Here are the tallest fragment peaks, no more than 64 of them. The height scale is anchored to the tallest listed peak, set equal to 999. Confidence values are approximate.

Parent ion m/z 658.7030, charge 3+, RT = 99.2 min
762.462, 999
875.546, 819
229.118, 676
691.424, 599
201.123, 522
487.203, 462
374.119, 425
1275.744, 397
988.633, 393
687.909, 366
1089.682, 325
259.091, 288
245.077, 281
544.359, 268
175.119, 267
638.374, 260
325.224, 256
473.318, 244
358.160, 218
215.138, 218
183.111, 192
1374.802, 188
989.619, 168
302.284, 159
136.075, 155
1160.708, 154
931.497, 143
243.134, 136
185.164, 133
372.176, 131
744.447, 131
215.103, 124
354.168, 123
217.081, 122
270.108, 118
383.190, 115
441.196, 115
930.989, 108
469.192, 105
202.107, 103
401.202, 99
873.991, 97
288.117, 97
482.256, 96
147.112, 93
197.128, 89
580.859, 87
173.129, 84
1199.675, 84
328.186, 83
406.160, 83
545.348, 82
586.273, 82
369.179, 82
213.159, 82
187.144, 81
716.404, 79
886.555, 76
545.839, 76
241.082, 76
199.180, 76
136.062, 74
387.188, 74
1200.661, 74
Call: LDEEIVDATLLAFAGLKR
Est. probability: 99%
Other possibilities: nothing close
PTMs: none; Chemical formula: C89H148N22O28; Theoretical neutral mass: 1973.0833 Da; Bonds covered: 14 of 17; Species: Ectocarpus siliculosus; Stretches of unproven order: L1-D2, G15-K17
Peak identities: 175.119 [y1] | 185.164 [int IV-CO] | 187.144 [int TL-CO] | 197.128 [int TL-H2O] | 201.123 [a2] | 213.159 [int IV] | 215.103 [int VD] | 215.138 [int TL] | 217.081 [int DE-CO] | 229.118 [b2] | 241.082 [int EE-H2O] | 243.134 [int EI] | 245.077 [int DE] | 259.091 [int EE] | 270.108 [int DAT-H2O] | 288.117 [int DAT] | 328.186 [int IVD] | 354.168 [int EEI-H2O] | 358.160 [b3] | 372.176 [int EEI] | 374.119 [int DEE] | 387.188 [int VDAT] | 401.202 [int DATL] | 469.192 [b4-H2O] | 473.318 [y4] | 487.203 [b4] | 544.359 [y5] | 545.348 [y10++] | 580.859 [y11++] | 638.374 [y12++] | 687.909 [y13++] | 691.424 [y6] | 744.447 [y14++] | 762.462 [y7] | 875.546 [y8] | 988.633 [y9] | 1089.682 [y10] | 1160.708 [y11] | 1275.744 [y12] | 1374.802 [y13]

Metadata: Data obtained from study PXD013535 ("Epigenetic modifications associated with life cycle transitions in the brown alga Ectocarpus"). The sample material stems from Ectocarpus siliculosus. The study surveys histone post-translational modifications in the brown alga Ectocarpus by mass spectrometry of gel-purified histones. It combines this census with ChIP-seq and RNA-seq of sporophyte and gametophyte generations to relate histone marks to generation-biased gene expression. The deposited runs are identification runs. The sample: strain: Ec32; material: histones from isolated nuclei; extract: acid-extracted histones, SDS-PAGE gel band, protease digest. The proteins had been digested by trypsin. Tandem mass spectra were obtained on Q Exactive HF-X by means of HCD fragmentation.